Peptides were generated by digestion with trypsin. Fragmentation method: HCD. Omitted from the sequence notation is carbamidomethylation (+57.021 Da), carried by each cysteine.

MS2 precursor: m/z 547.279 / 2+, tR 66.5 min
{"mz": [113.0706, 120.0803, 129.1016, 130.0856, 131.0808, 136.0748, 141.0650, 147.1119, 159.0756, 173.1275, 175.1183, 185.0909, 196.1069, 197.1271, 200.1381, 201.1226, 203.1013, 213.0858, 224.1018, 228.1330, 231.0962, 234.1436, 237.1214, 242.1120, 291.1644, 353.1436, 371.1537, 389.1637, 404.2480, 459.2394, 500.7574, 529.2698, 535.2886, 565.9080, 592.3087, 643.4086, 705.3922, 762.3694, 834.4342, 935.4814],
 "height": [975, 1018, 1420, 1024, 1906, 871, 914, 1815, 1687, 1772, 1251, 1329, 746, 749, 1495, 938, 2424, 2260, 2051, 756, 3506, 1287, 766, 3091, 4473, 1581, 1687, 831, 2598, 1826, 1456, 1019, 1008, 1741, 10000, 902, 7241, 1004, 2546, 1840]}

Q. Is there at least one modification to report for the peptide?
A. Negative.

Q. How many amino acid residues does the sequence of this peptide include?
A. A total of 11 residues.

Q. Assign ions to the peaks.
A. 147.1119 [y1]; 234.1436 [y2]; 291.1644 [y3]; 404.2480 [y4]; 535.2886 [y5]; 592.3087 [y6]; 705.3922 [y7]; 834.4342 [y8]; 935.4814 [y9]; 159.0756 [b2]; 389.1637 [b4]; 129.1016 [y1-H2O]; 130.0856 [y1-NH3]; 459.2394 [y9-H2O(2+)]; 141.0650 [b2-H2O]; 242.1120 [b3-H2O]; 371.1537 [b4-H2O]; 131.0808 [a2]; 185.0909 [int. TT-H2O]; 203.1013 [int. TT]; 213.0858 [int. TE-H2O]; 231.0962 [int. TE]

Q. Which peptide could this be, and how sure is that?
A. GTTEIGMIGSK - confident

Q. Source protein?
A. Pleckstrin homology domain-containing family A member 5 (PLEKHA5, Q9HAU0), residues 780 to 790.

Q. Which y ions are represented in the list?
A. y1, y2, y3, y4, y5, y6, y7, y8 and y9.

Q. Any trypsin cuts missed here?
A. None present.

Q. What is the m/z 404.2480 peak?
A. m/z 404.2480 corresponds to y4, i.e. the last 4 residues (IGSK), charge 1+.